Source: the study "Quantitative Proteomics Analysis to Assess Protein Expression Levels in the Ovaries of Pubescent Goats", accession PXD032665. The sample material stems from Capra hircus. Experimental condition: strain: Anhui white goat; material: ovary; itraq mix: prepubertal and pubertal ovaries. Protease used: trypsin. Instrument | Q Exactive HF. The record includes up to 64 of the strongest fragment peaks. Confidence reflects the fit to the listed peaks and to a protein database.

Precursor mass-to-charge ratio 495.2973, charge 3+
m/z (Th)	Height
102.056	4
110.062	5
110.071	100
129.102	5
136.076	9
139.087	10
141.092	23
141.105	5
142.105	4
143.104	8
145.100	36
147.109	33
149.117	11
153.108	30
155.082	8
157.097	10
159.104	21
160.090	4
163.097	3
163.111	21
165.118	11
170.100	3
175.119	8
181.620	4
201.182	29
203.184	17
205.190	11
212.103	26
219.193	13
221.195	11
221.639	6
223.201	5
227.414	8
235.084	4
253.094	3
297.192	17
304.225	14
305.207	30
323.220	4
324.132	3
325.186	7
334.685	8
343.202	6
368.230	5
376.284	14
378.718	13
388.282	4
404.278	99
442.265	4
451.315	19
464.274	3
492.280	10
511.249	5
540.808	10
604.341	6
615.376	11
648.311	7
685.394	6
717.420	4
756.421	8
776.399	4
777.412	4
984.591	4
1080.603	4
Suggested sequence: [iTRAQ8plex]-VPGGLAD[Dehydrated]HK[iTRAQ8plex] - 0.90
Modified residues: an iTRAQ 8-plex tag on the N-terminus, dehydration on D7 and an iTRAQ 8-plex tag on K9
Formula: C53[13C]14H110N18[15N]2O17
Theoretical neutral mass: 1482.8768 Da
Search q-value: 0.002
Measured neutral mass: 1482.870 Da
Peak labels: 110.071 (immonium H), 212.103 (int. PGG), 325.186 (int. PGGL), 334.685 (y3-NH3^2), 343.202 (y3^2), 376.284 (a1), 378.718 (y4^2), 404.278 (b1), 451.315 (y1), 492.280 (y7^2), 540.808 (y8^2), 615.376 (b4), 685.394 (y3), 756.421 (y4), 1080.603 (y8)